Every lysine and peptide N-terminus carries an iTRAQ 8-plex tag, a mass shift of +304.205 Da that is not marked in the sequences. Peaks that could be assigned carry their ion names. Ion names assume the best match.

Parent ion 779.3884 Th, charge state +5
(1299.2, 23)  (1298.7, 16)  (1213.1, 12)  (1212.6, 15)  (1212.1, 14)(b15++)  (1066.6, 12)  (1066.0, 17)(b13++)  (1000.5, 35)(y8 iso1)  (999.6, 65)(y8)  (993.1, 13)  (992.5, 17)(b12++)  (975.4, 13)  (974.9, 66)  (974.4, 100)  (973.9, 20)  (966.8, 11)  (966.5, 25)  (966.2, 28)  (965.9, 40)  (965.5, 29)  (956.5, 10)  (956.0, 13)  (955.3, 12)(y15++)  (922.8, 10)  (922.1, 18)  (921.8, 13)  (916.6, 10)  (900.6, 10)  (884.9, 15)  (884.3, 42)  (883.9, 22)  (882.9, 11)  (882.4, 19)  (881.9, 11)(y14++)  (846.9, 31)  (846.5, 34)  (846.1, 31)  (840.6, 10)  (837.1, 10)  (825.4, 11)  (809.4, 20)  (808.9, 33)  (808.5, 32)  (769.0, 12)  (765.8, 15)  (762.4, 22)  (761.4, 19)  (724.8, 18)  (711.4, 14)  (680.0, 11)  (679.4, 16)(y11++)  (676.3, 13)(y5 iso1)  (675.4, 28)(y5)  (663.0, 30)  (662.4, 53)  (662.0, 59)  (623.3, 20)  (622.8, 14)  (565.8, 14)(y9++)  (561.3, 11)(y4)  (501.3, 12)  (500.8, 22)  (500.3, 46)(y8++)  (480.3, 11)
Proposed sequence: ADNNFNKEQQN[Deamidated]AFYEILNMPNLNEEQR (confidence 0.15) / ADN[Deamidated]NFNKEQQNAFYEILNMPNLNEEQR (confidence 0.15) / ADNN[Deamidated]FNKEQQNAFYEILNMPNLNEEQR (confidence 0.15) / ADNNFN[Deamidated]KEQQNAFYEILNMPNLNEEQR (confidence 0.15)

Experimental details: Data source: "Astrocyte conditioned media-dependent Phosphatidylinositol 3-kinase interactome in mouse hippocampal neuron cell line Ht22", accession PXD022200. The sample analysed here came from Mus musculus. The study asks which proteins bind neuronal PI3K in response to astrocyte-secreted signals. Recorded for this sample: strain: Ht22; material: cells; extract: PI3K p85 immunoprecipitate; mixed channels: astrocyte conditioned media x3, cell-free media x3, blocking-peptide negative control. Proteins were digested with trypsin. Measured on Orbitrap Fusion (CID). MS2 resolution: low (0.5 m/z tolerance).